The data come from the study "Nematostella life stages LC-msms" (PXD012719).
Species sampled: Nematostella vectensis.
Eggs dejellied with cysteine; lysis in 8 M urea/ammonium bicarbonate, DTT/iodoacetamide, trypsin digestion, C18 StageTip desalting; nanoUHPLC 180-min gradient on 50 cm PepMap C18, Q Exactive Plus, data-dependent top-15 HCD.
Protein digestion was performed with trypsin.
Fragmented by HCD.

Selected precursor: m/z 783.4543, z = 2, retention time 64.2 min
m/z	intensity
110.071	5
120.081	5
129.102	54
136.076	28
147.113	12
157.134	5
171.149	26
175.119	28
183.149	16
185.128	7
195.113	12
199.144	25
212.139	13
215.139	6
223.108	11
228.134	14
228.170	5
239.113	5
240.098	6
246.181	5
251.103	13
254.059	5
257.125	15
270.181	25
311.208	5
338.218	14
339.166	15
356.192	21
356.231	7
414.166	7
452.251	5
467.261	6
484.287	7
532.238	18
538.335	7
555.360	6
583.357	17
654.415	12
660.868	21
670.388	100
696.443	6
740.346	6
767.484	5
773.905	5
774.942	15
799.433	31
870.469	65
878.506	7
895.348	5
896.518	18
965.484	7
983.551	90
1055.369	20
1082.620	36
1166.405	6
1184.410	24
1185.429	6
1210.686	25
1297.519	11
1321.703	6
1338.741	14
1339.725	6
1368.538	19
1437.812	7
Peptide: KVQQVLAEPGVLER - confident, 99%
Modifications: none; Molecular formula: C69H120N20O21; Precursor mass error: +0.2 ppm; Share of listed intensity explained: 59%; Bond coverage: 9 of 13; From protein: Glutathione synthetase (NEMVEDRAFT_v1g130991, A7STC4)
Ions assigned: 175.119 y1, 670.388 y6, 799.433 y7, 870.469 y8, 983.551 y9, 1082.620 y10, 1210.686 y11, 1338.741 y12, 1437.812 y13, 228.170 b2, 356.231 b3, 484.287 b4, 583.357 b5, 696.443 b6, 767.484 b7, 896.518 b8, 1321.703 y12-NH3, 660.868 y12-H2O++, 338.218 b3-H2O, 467.261 b4-NH3, 878.506 b8-H2O, 555.360 a5, 774.942 prec-NH3++, 157.134 int(LA-CO), 185.128 int(LA), 228.134 int(VQ), 257.125 int(QQ), 270.181 int(GVL), 356.192 int(VQQ)